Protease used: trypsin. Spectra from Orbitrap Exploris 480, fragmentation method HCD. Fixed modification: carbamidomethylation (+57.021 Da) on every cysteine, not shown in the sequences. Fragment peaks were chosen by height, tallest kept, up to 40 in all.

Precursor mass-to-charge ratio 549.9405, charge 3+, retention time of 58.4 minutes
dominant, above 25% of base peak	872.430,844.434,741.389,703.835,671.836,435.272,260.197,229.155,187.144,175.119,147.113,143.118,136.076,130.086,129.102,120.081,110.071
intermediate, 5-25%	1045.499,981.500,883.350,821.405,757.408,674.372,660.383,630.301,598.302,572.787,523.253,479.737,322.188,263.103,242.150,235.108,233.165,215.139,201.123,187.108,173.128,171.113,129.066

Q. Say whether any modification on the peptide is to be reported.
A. Yes (oxidation on M9).

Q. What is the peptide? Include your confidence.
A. AGLFDVSHM(ox)GEVELK (confident, 99%)

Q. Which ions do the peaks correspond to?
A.
  147.113 y1 +K
  260.197 y2 +L
  674.372 y6
  821.405 y7 +M(ox)
  479.737 y8^2+ +H
  1045.499 y9 +S
  523.253 y9^2+
  572.787 y10^2+ +V
  703.835 y12^2+ +FD
  129.066 b2 +AG
  242.150 b3 +L
  129.102 y1-18
  130.086 y1-17
  757.408 y7-64
  981.500 y9-64
  671.836 y12-64^2+
  110.071 imm(H)
  120.081 imm(F)